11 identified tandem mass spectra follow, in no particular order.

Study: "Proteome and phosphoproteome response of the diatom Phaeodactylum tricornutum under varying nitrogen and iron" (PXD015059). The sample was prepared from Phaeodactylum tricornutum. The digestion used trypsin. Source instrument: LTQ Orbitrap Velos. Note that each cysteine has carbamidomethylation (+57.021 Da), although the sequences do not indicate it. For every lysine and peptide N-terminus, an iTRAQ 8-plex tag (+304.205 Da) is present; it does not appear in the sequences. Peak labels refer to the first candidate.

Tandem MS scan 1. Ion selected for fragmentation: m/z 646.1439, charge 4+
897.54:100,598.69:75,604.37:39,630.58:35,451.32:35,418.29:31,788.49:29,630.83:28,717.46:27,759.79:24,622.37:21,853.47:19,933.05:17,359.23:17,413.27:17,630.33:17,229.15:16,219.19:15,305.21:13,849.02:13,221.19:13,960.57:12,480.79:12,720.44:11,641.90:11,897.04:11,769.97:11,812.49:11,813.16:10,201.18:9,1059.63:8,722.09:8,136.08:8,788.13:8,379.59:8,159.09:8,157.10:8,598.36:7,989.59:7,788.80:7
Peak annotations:
451.32: y1 +K
379.59: y4+++ +RKP
720.44: y7++ +STD
769.97: y8++ +V
849.02: y10++ +SA
897.54: y11++ +P
598.69: y11+++
933.05: y12++ +A
622.37: y12+++
989.59: y13++ +L
722.09: y14+++ +W
418.29: b1 +L
604.37: b2 +W
717.46: b3 +L
159.09: immonium W
305.21: cleaved tag
Potential peptides:
  LWLAPSAVSTDRKPK (0.99)
Mods: only the fixed ones; Order taken from the database: S6-A7, S9-D11, R12-P14

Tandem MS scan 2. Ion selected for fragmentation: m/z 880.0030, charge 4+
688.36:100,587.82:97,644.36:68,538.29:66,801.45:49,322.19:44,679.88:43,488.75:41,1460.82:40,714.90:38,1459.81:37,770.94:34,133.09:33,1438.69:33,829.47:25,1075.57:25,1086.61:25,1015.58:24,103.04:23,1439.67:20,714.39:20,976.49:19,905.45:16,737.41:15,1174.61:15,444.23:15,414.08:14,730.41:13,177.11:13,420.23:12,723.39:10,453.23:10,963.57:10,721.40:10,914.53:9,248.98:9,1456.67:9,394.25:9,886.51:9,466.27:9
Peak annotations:
688.36: y6
801.45: y7 +L
914.53: y8 +L
1015.58: y9 +T
1086.61: y10 +A
1459.81: y13 +PYL
730.41: y13++
905.45: b6
976.49: b7 +A
1075.57: b8 +V
721.40: y13-H2O++
770.94: y14-H2O++
1460.82: y13 isotope
Potential peptides:
  DGNQSVAVVLASLVLSTVPYLATLLPSETVR (0.90)
Mods: only the fixed ones; Order taken from the database: D1-V6, V9-V18, P19-L21, P26-R31

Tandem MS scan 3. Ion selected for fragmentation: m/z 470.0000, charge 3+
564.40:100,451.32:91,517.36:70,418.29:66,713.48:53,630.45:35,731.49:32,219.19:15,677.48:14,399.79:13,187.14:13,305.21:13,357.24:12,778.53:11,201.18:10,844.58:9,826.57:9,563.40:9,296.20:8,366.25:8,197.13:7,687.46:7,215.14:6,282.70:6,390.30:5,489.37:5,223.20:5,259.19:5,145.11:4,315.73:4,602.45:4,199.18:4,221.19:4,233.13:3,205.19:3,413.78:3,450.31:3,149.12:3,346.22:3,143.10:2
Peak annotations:
451.32: y1 +K
564.40: y2 +I
282.70: y2++
677.48: y3 +I
778.53: y4 +T
418.29: b1 +I
517.36: b2 +V
630.45: b3 +L
731.49: b4 +T
844.58: b5 +I
713.48: b4-H2O
826.57: b5-H2O
390.30: a1
489.37: a2
602.45: a3
187.14: internal LT-CO
197.13: internal LT-H2O
215.14: internal LT
305.21: cleaved tag
Potential peptides:
  IVLTIIK (0.99)
Mods: only the fixed ones; Order taken from the database: none

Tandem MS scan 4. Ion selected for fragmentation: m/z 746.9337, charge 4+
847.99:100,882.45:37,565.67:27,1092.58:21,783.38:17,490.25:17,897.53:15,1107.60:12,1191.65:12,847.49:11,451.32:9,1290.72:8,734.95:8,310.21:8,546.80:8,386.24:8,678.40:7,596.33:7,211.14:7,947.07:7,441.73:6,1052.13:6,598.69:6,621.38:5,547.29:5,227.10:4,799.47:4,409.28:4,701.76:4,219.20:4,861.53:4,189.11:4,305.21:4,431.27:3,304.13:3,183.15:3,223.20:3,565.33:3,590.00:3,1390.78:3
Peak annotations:
451.32: y1 +K
621.38: y6++
678.40: y7++ +N
734.95: y8++ +I
799.47: y9++ +E
847.99: y10++ +P
565.67: y10+++
897.53: y11++ +V
598.69: y11+++
947.07: y12++ +V
1052.13: y14++ +PL
701.76: y14+++
783.38: b4
882.45: b5 +V
1092.58: b7 +PL
1191.65: b8 +V
1290.72: b9 +V
183.15: internal PL-CO
211.14: internal PL
227.10: internal PE
310.21: internal VPL
409.28: internal VPLV
305.21: cleaved tag
Potential peptides:
  YEADVPLVVPEINGAETKK (0.99)
Mods: only the fixed ones; Order taken from the database: Y1-D4, P6-L7, G14-K18

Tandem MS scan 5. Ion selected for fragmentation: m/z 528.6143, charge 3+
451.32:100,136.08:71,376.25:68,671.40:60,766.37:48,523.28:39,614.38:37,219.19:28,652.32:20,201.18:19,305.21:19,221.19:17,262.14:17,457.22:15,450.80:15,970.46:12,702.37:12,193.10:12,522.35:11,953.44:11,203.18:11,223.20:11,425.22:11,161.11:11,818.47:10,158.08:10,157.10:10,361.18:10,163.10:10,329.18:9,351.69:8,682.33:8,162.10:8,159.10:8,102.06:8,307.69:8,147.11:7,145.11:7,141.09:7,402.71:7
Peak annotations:
451.32: y1 +K
614.38: y2 +Y
307.69: y2++
671.40: y3 +G
818.47: y4 +F
376.25: b1 +A
523.28: b2 +M(+15.99)
652.32: b3 +E
766.37: b4 +N
970.46: b6 +FG
702.37: b4-CH4SO
953.44: b6-NH3
102.06: immonium E
136.08: immonium Y
305.21: cleaved tag
Potential peptides:
  AM(+15.99)ENFGYK (0.99)
Mods: oxidation on M2; Order taken from the database: none

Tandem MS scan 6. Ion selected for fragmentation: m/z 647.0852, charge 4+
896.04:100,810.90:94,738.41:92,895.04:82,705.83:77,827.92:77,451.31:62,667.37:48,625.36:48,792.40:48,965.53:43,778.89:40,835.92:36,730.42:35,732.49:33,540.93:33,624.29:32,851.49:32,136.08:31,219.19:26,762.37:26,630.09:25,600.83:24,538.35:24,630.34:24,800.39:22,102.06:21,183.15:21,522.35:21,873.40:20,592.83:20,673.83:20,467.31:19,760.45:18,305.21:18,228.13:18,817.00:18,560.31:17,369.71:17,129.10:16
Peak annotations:
624.29: y11++
705.83: y12++ +Y
762.37: y13++ +L
810.90: y14++ +P
540.93: y14+++
667.37: b4
738.41: b5 +A
851.49: b6 +L
965.53: b7 +N
673.83: y12-CH4SO++
778.89: y14-CH4SO++
136.08: immonium Y
305.21: cleaved tag
Potential peptides:
  AAYGALNPLYSVSQHAQSTM(+15.99)R (0.90)
Mods: oxidation on M20; Order taken from the database: A1-G4, S11-R21

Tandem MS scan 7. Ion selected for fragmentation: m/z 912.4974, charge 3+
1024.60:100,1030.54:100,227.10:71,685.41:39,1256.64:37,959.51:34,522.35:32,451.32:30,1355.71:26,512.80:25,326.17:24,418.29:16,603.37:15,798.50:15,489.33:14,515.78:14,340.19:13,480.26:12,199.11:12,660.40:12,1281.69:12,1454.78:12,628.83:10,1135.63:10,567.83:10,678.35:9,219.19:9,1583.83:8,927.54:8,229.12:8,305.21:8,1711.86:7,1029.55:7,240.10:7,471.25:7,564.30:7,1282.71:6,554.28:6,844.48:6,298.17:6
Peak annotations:
451.32: y1 +K
522.35: y2 +A
685.41: y3 +Y
798.50: y4 +L
927.54: y5 +E
1024.60: y6 +P
512.80: y6++
1281.69: y8 +EQ
418.29: b1 +L
489.33: b2 +A
603.37: b3 +N
660.40: b4 +G
844.48: b6 +PS
959.51: b7 +D
1030.54: b8 +A
1256.64: b10 +PE
1355.71: b11 +V
1454.78: b12 +V
1583.83: b13 +E
1711.86: b14 +Q
1135.63: y7-NH3
567.83: y7-H2O++
199.11: internal PE-CO
227.10: internal PE
229.12: internal EV
326.17: internal PEV
340.19: internal PEL
554.28: internal PEVVE
305.21: cleaved tag
Potential peptides:
  LANGPSDAPEVVEQPELYAK (0.99)
Mods: only the fixed ones; Order taken from the database: P5-S6, P9-E10

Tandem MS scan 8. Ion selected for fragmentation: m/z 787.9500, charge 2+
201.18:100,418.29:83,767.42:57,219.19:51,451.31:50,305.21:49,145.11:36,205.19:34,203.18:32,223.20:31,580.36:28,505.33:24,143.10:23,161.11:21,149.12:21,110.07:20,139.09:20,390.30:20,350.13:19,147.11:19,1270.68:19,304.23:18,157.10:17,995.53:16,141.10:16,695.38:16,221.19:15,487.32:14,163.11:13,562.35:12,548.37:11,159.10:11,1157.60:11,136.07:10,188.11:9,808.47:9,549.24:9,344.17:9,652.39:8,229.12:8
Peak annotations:
451.31: y1 +K
580.36: y2 +E
695.38: y3 +D
808.47: y4 +I
1157.60: y7 +SFD
418.29: b1 +I
505.33: b2 +S
652.39: b3 +F
767.42: b4 +D
995.53: b6 +ID
562.35: y2-H2O
487.32: b2-H2O
390.30: a1
350.13: internal SFD
305.21: cleaved tag
Potential peptides:
  ISFDIDEK (0.99)
Mods: only the fixed ones; Order taken from the database: none

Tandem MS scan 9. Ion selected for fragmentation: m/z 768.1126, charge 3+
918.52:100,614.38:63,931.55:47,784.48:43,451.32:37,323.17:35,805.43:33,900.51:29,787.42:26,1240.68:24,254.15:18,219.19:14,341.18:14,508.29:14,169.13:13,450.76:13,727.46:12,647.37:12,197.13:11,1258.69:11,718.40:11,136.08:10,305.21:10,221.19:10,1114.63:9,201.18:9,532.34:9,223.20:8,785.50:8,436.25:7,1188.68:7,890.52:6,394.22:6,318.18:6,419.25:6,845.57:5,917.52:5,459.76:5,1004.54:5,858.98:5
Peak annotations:
451.32: y1 +K
614.38: y2 +Y
727.46: y3 +I
784.48: y4 +G
931.55: y5 +F
1188.68: y8 +GSI
419.25: b1 +N
532.34: b2 +I
647.37: b3 +D
718.40: b4 +A
805.43: b5 +S
918.52: b6 +L
1114.63: b8 +PV
1258.69: b10 +GS
787.42: b5-H2O
900.51: b6-H2O
1240.68: b10-H2O
890.52: a6
169.13: internal PV-CO
197.13: internal PV
254.15: internal PVG
318.18: internal IFG
341.18: internal PVGS
136.08: immonium Y
305.21: cleaved tag
Potential peptides:
  NIDASLPVGSIFGIYK (0.99)
Mods: only the fixed ones; Order taken from the database: P7-V8, G9-S10

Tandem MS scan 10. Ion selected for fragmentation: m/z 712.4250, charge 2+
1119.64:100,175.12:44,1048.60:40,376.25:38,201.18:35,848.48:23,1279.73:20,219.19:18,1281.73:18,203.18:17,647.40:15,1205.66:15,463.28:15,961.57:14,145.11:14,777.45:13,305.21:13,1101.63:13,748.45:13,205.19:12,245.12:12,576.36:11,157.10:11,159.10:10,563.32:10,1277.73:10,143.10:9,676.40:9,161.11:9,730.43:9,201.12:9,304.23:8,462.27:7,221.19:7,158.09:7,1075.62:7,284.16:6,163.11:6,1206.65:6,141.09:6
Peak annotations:
175.12: y1 +R
462.27: y4 +SLS
563.32: y5 +T
676.40: y6 +L
777.45: y7 +T
848.48: y8 +A
961.57: y9 +L
1048.60: y10 +S
376.25: b1 +A
463.28: b2 +S
576.36: b3 +L
647.40: b4 +A
748.45: b5 +T
158.09: y1-NH3
245.12: y2-NH3
730.43: b5-H2O
201.12: internal SL
305.21: cleaved tag
Potential peptides:
  ASLATLTSLSR (0.99)
Mods: only the fixed ones; Order taken from the database: S8-S10

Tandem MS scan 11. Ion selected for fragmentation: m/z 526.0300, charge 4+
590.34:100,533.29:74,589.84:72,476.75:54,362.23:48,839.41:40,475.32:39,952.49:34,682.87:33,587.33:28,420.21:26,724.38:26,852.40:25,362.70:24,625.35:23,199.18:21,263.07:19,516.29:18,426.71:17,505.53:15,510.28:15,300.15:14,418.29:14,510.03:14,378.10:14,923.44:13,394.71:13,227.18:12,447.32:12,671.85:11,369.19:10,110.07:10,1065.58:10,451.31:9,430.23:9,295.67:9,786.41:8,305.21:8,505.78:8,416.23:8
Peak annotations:
516.29: y4
587.33: y5 +A
724.38: y6 +H
362.70: y6++
839.41: y7 +D
420.21: y7++
952.49: y8 +I
476.75: y8++
1065.58: y9 +I
533.29: y9++
589.84: y10++ +L
625.35: y11++ +A
682.87: y12++ +D
362.23: b1 +G
475.32: b2 +L
590.34: b3 +D
852.40: b5 +M(+15.99)D
923.44: b6 +A
447.32: a2
510.03: prec-CH4SO++++
199.18: internal LI-CO
227.18: internal LI
263.07: internal DM(+15.99)
300.15: internal DAL
378.10: internal DM(+15.99)D
110.07: immonium H
510.28: prec-CH4SO++++ isotope
Potential peptides:
  GLDM(+15.99)DALIIDHAQVNR (0.99)
Mods: oxidation on M4; Order taken from the database: Q13-R16